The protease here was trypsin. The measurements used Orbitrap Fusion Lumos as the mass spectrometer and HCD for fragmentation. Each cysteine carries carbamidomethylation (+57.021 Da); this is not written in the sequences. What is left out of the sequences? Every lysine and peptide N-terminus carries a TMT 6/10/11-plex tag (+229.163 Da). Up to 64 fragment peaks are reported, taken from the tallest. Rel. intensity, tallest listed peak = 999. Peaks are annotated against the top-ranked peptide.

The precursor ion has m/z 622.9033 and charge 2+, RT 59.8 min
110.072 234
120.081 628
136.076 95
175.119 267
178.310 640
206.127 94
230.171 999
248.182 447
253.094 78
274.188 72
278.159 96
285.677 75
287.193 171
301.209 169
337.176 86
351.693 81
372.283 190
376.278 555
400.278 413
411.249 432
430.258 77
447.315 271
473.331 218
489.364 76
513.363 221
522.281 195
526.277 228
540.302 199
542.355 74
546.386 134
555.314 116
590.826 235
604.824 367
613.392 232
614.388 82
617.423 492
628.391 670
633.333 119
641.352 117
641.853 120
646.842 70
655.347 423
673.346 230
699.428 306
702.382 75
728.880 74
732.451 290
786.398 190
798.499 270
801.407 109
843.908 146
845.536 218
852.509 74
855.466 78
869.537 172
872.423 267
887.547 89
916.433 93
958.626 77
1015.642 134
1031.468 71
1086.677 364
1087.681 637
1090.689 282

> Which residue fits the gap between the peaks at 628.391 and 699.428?
Spacing 71.037 -> alanine (A), residue mass 71.037.

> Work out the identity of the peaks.
230.17 [tag ion]; 287.19 [b1]; 372.28 [a2]; 376.28 [y1]; 400.28 [b2]; 447.32 [y2]; 513.36 [b3]; 546.39 [y3]; 614.39 [prec-NH3++]; 617.42 [y4]; 628.39 [b4]; 699.43 [b5]; 732.45 [y5]; 798.50 [b6]; 845.54 [y6]; 869.54 [b7]; 958.63 [y7]

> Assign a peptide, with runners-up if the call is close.
GIIDAVAK 0.99

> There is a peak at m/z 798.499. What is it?
The signal at m/z 798.499 corresponds to b6, namely the first 6 residues (GIIDAV), charge 1+.

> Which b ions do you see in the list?
b1, b2, b3, b4, b5, b6 and b7.